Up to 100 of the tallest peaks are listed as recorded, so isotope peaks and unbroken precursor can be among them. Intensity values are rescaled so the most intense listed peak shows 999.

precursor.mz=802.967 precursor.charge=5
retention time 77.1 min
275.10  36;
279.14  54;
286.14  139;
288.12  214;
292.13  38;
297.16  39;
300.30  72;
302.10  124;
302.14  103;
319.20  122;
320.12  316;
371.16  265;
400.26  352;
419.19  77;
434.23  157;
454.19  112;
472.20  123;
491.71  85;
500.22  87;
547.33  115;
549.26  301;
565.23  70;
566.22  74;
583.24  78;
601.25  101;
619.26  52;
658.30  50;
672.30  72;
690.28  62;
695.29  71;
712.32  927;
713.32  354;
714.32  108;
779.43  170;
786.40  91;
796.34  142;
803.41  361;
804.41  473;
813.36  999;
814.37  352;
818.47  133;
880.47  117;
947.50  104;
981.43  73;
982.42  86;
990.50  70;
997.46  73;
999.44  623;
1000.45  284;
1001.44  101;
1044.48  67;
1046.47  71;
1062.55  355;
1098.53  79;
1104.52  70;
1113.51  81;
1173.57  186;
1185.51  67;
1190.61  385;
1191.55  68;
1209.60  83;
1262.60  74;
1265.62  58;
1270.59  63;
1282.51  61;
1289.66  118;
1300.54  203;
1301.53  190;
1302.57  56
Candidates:
1. GETTTEAVDAATAEKVFKQYANDNGVDGEWTYDDATK - probable
Modifications: none | Explained intensity: 56% | Bond coverage: 12 of 36 | Protein match: Immunoglobulin G-binding protein G (spg, P06654) | Protein positions: 240-276 | Species: Streptococcus sp. | Neutral mass: 4009.799 Da
Explained peaks: {"286.14": "internal AVD", "288.12": "b3", "292.13": "internal QY", "302.10": "internal DGE", "302.14": "internal TEA", "319.20": "y3", "371.16": "b4-H2O", "434.23": "y4", "472.20": "b5-H2O", "491.71": "y8-NH3++", "500.22": "y8++", "549.26": "y5", "601.25": "b6-H2O", "619.26": "b6", "672.30": "b7-H2O", "690.28": "b7", "695.29": "y6-NH3", "712.32": "y6", "713.32": "y6 13C", "714.32": "y6 13C2", "796.34": "y7-NH3", "813.36": "y7", "814.37": "y7 13C", "981.43": "y8-H2O", "982.42": "y8-NH3", "999.44": "y8", "1000.45": "y8 13C", "1046.47": "b11", "1185.51": "y10", "1282.51": "y11-H2O", "1300.54": "y11"}

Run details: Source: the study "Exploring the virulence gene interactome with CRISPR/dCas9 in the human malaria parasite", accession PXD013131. Source species: Plasmodium falciparum 3D7. The sample: strain: 3D7. Enzyme: trypsin. Data were collected with HCD fragmentation on Q Exactive HF-X.